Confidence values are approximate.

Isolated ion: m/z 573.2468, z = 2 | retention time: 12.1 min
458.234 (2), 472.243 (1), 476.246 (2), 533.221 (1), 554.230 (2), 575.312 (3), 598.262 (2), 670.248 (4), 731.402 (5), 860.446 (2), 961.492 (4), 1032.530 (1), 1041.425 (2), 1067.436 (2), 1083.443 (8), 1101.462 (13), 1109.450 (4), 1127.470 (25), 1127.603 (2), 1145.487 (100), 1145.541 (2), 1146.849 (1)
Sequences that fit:
1) QIQFDETAR and a calcium ion in place of two protons (+37.947 Da), position not fixed by the fragments | 30%
Observed mass: 1144.479 Da
Peak identities: 476.246 = y4+, 670.248 = b5+, 458.234 = y4-H2O+, 1145.487 = prec+

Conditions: The sample originates from Akkermansia muciniphila ATCC BAA-835. Sample conditions: strain: ATCC BAA-835; treatment: monoculture; medium: BHI base medium; material: cell pellet; time: 24 h. The enzyme used for digestion was trypsin. Run on timsTOF Pro.